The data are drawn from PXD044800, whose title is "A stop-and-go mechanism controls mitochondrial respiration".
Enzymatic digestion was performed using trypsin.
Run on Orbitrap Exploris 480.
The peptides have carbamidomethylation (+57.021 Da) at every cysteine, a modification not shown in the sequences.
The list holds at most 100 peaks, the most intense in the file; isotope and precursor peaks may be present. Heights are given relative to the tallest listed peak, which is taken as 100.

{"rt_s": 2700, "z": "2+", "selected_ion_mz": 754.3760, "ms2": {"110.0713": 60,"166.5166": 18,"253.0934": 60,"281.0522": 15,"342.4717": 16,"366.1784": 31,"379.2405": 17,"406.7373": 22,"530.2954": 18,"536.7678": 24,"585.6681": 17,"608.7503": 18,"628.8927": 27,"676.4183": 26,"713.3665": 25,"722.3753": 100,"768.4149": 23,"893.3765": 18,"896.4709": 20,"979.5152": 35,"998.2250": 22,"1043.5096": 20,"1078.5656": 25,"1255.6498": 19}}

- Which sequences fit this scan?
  {"HDLVM(+15.99)QHTLQNR": "near certain, 99%"}

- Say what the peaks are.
  110.0713 -> imm(H), 253.0934 -> b2, 366.1784 -> b3, 530.2954 -> y4, 722.3753 -> precursor-CH4SO^2+, 768.4149 -> y6, 896.4709 -> y7, 1043.5096 -> y8, 1255.6498 -> y10